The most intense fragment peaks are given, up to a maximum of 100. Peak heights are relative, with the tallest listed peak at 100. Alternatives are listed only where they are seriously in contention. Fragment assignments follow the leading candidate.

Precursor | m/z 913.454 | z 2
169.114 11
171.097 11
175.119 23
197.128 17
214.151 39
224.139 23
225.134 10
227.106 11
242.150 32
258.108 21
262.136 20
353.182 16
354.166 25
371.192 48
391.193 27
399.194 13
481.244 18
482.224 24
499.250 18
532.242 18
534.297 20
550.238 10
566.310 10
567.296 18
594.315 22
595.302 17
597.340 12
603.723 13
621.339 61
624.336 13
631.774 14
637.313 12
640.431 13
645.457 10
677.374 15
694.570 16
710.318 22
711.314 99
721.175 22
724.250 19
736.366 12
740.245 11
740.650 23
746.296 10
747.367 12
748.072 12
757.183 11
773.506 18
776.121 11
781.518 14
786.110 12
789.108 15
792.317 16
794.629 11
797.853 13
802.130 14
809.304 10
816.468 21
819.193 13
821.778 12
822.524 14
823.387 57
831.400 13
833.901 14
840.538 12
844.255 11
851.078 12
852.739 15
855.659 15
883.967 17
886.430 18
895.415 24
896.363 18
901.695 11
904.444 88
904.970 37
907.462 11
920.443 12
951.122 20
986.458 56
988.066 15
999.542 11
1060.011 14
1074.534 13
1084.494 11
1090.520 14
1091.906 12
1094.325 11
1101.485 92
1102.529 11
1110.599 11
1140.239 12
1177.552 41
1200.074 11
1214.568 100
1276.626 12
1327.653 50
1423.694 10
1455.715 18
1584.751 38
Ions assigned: 175.119 y1 | 534.297 y4 | 621.339 y5 | 736.366 y6 | 823.387 y7 | 986.458 y8 | 1101.485 y9 | 1214.568 y10 | 1327.653 y11 | 1455.715 y12 | 1584.751 y13 | 242.150 b2 | 371.192 b3 | 499.250 b4 | 224.139 b2-H2O | 353.182 b3-H2O | 354.166 b3-NH3 | 481.244 b4-H2O | 482.224 b4-NH3 | 595.302 b5-NH3 | 904.444 precursor-H2O++ | 258.108 internal EQ
Best match: QLEQLLDYSDSPYVR
Match confidence: 99%
Mods: none; Elemental formula: C81H124N20O28; Calculated monoisotopic mass: 1824.8894 Da; Cleavages seen: 11 of 14; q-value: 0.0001; Organism: Toxoplasma gondii; Neutral mass: 1824.893 Da; Order not shown by the fragments: Q1-L2, P12-V14

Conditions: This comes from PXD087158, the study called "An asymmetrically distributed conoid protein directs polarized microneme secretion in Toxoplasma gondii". The origin of the sample is Toxoplasma gondii ME49. Biotinylated proteins enriched on streptavidin magnetic beads, separated by SDS-PAGE, in-gel reduced, alkylated and trypsin-digested; peptides analysed by LC-MS/MS on Orbitrap Astral and Orbitrap Eclipse. The sample: extract: streptavidin enrichment of biotinylated proteins, in-gel tryptic digest. Protein digestion was performed with trypsin.